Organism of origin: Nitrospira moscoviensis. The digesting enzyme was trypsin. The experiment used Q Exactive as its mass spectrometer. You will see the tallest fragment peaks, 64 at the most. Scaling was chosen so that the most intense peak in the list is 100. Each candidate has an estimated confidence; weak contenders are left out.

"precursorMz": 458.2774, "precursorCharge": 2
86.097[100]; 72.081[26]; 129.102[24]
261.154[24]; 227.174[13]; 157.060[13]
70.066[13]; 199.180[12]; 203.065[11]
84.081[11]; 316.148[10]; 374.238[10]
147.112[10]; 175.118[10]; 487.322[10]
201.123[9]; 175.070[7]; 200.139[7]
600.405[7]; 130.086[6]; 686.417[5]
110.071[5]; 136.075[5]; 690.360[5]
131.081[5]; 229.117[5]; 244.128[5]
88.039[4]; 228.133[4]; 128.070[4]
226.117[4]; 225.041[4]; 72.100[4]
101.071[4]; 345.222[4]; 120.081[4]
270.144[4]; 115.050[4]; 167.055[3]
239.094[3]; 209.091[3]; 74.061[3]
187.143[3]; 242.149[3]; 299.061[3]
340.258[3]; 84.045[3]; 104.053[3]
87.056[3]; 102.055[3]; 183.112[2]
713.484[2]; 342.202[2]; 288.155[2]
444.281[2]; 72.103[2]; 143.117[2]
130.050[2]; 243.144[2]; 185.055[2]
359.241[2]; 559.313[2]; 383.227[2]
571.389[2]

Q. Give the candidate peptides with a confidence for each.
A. SDLLIINK (0.99)

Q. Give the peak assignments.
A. 86.097 [immonium L/I], 129.102 [y1-H2O+], 261.154 [y2+], 227.174 [internal LL], 199.180 [internal LL-CO], 203.065 [b2+], 84.081 [immonium K-NH3], 316.148 [b3+], 374.238 [y3+], 147.112 [y1+], 487.322 [y4+], 201.123 [internal DL-CO], 175.070 [a2+], 200.139 [internal IN-CO], 600.405 [y5+], 130.086 [y1-NH3+], 229.117 [internal DL], 244.128 [y2-NH3+], 88.039 [immonium D], 228.133 [internal IN], 340.258 [internal LLI], 87.056 [immonium N], 713.484 [y6+], 342.202 [internal DLL], 288.155 [a3+], 243.144 [y2-H2O+], 185.055 [b2-H2O+]

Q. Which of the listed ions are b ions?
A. b2 and b3.

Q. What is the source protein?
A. Urease accessory protein UreG (ureG, A0A0K2G9S2), residues 160 to 167.

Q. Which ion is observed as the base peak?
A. The identity of the m/z 86.097 peak is immonium L/I: the immonium ion of leucine or isoleucine.